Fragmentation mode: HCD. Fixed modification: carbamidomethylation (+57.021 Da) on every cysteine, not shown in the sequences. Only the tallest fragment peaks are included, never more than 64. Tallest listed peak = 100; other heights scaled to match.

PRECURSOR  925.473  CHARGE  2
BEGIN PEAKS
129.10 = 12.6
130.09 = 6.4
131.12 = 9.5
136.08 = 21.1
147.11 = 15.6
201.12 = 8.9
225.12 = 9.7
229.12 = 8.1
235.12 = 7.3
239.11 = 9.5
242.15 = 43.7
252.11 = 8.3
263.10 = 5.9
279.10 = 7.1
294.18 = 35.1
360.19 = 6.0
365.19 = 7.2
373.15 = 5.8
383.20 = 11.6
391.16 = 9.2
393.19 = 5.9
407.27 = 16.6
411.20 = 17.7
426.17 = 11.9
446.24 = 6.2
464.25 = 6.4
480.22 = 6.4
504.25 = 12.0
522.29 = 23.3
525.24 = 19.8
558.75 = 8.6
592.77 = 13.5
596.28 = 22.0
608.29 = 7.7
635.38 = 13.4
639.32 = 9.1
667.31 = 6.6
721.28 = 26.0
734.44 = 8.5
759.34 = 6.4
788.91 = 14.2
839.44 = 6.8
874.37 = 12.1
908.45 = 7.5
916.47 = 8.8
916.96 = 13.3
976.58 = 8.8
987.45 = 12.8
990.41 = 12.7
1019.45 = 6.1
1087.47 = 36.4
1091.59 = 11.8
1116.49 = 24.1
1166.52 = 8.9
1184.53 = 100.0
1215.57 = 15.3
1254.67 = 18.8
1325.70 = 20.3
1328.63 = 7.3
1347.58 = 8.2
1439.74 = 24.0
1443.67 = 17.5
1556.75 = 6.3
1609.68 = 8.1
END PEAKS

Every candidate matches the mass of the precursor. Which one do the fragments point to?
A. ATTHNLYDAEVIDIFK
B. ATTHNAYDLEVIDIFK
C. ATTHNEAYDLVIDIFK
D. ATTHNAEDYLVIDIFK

It is B, ATTHNAYDLEVIDIFK. Matching the b and y ions to the spectrum gives 20 for A, 26 for B, 19 for C and 21 for D.

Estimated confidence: 0.99
Interpreted peaks: 294.18: y2+; 1116.49: b10+; 1439.74: y12+; 522.29: y4+; 596.28: b6+; 136.08: Imm-Y; 1325.70: y11+; 525.24: b5+; 1254.67: y10+; 411.20: b4+; 1443.67: b13+; 407.27: y3+; 147.11: y1+; 1215.57: b11+; 788.91: y13++; 635.38: y5+; 916.96: precursor-NH3++; 987.45: b9+; 129.10: y1-H2O+; 874.37: b8+; 1091.59: y9+; 383.20: a4+; 239.11: int. TH; 201.12: int. DL-CO; 916.47: precursor-H2O++; 976.58: y8+; 558.75: b10++; 734.44: y6+; 252.11: int. HN; 229.12: int. DL; 608.29: b11++; 1328.63: b12+; 279.10: int. YD; 839.44: y14++; 130.09: y1-NH3+; 759.34: b7+; 1556.75: b14+; 393.19: b4-H2O+